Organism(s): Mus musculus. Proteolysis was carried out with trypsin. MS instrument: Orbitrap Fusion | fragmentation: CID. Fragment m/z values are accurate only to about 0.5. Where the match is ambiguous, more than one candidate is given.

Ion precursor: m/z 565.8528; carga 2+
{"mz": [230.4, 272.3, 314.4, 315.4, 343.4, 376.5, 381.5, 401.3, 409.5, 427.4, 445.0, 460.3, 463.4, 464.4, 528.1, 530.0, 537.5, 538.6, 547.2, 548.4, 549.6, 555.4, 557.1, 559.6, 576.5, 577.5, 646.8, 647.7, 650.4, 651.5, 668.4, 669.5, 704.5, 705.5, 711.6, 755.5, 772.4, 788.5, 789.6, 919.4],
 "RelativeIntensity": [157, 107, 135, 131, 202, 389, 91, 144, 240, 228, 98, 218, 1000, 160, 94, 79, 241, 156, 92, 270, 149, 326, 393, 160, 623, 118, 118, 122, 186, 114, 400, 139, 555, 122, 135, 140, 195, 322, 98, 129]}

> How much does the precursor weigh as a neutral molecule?
1129.691 Da = 2 × (m/z − 1.00728).

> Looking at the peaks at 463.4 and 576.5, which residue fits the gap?
Peak-to-peak difference 113.1; matches leucine or isoleucine (L/I), residue mass 113.1.

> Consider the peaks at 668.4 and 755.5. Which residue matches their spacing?
The separation is 87.1, consistent with serine (S) at residue mass 87.0.

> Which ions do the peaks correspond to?
376.5 y1 +K[+229.1629], 463.4 y2 +S, 576.5 y3 +I, 704.5 y4 +Q, 409.5 y5++ +I, 445.0 y6++ +A, 427.4 b4, 555.4 b5 +Q, 668.4 b6 +I, 755.5 b7 +S, 650.4 b6-H2O, 557.1 parent-H2O++, 464.4 y2 isotope, 577.5 y3 isotope, 669.5 b6 isotope, 705.5 y4 isotope

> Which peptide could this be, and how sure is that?
ELAIQISK[+229.1629] [very high]

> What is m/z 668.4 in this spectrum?
Peak at m/z 668.4, assigned b6: the first 6 residues (ELAIQI), charge 1+.

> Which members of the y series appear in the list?
y1, y2, y3, y4, y5 and y6.

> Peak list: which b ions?
b4, b5, b6 and b7.